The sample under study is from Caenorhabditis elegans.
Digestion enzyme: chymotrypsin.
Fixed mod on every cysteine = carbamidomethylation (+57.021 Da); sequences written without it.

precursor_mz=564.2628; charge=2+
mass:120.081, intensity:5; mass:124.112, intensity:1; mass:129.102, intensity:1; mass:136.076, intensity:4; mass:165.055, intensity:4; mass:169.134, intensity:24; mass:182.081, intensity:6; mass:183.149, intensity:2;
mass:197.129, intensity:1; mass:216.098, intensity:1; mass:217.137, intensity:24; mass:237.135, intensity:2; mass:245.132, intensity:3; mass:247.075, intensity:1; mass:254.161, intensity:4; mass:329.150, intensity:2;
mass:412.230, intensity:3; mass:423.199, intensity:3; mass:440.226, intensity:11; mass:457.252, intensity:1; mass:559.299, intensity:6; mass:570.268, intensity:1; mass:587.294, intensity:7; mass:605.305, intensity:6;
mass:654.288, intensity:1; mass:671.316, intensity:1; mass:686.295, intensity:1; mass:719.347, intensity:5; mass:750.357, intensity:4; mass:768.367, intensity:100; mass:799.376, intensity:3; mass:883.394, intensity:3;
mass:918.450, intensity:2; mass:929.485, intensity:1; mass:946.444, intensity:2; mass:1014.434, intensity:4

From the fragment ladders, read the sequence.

The 2+ precursor at m/z 564.2628 corresponds to a neutral mass of 1126.511 Da.

y series read C-terminus first; origin at water plus a proton (19.018):
y1 182.081: +163.063 = Y
y2 329.150: +147.069 = F
y 671.316: +342.166 = possibly R + W
y 768.367: +97.051 = P
y 883.394: +115.027 = D
y 1014.434: +131.040 = M
From the end of the y ladder to the whole peptide (MH+): 113.08 = L/I

b ladder as read from the N-terminus, with a proton (1.007) as the base:
b2 245.132: +244.125 = possibly F + P, or L/I + M
b 799.376: +554.244 = a gap of unknown composition
b 946.444: +147.068 = F
From the last b ion to the whole peptide (MH+ - H2O): 163.06 = Y

These steps get as far as LMDP<gap 342.166>FY, leaving the gaps open. L stands for leucine or isoleucine, which have the same mass.

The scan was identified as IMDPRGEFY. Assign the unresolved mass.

Gap 342.166 -> RGE (342.165)
The whole peptide comes to 1126.512 Da, against 1126.511 measured.

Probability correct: 99%
Identified fragments: 120.081 imm. F, 136.076 imm. Y, 182.081 y1, 217.137 a2, 245.132 b2, 247.075 int(MD), 254.161 int(PR), 329.150 y2, 440.226 int(PRGE), 587.294 int(PRGEF), 654.288 y5-NH3, 671.316 y5, 750.357 y6-H2O, 768.367 y6, 799.376 b7, 883.394 y7, 918.450 a8, 946.444 b8, 1014.434 y8